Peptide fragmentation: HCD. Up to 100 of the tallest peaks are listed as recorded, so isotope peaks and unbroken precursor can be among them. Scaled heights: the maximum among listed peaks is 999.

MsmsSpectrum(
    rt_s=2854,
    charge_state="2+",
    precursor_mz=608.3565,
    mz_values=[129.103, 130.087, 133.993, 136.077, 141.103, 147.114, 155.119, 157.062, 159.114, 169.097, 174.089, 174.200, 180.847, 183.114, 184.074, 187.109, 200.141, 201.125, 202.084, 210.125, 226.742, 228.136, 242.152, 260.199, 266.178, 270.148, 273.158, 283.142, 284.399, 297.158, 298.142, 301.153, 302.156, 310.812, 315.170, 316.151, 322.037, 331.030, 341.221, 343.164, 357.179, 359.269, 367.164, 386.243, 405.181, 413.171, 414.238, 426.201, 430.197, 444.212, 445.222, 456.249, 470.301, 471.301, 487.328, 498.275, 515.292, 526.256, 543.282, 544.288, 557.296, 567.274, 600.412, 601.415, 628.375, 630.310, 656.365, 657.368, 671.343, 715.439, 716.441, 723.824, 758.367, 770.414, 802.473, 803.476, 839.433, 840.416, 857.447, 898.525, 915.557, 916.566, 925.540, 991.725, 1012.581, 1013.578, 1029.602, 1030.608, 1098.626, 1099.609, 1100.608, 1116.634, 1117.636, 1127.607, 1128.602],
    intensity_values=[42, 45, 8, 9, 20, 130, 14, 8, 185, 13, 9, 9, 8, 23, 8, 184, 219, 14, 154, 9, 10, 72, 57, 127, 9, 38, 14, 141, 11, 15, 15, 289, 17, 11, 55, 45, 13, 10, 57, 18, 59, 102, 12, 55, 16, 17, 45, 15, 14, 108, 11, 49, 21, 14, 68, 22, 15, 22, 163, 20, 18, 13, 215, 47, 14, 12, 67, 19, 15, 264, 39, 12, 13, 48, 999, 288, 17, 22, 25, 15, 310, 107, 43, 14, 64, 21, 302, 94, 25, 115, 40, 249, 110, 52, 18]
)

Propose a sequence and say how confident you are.
VSNLSDLQVIK (prob. 99%)

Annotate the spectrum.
{"802.473": "y7", "915.557": "y8", "1029.602": "y9", "301.153": "b3", "803.476": "y7 isotope", "715.439": "y6", "1116.634": "y10", "200.141": "NL-CO internal", "600.412": "y5", "159.114": "a2", "187.109": "b2", "202.084": "SN internal", "283.142": "b3-H2O", "147.114": "y1", "260.199": "y2", "1099.609": "y10-NH3", "1117.636": "y10 isotope", "444.212": "SDLQ internal", "916.566": "y8 isotope", "359.269": "y3", "1030.608": "y9 isotope", "228.136": "NL internal", "487.328": "y4", "1012.581": "y9-NH3", "357.179": "DLQ internal", "341.221": "LQV internal", "242.152": "LQ internal", "315.170": "SNL internal", "386.243": "a4", "456.249": "DLQV internal", "601.415": "y5 isotope", "414.238": "b4", "316.151": "LSD internal", "130.087": "y1-NH3", "129.103": "y1-H2O", "1100.608": "y10-NH3 isotope", "716.441": "y6 isotope", "1098.626": "y10-H2O", "857.447": "b8", "183.114": "LS-H2O internal", "840.416": "b8-NH3", "1013.578": "y9-NH3 isotope", "470.301": "y4-NH3", "839.433": "b8-H2O", "302.156": "b3 isotope", "898.525": "y8-NH3", "297.158": "SNL-H2O internal", "298.142": "LSD-H2O internal", "273.158": "a3", "201.125": "LS internal", "430.197": "NLSD internal", "169.097": "b2-H2O", "174.089": "SN-CO internal", "184.074": "SN-H2O internal"}

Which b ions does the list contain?
b2, b3, b4 and b8.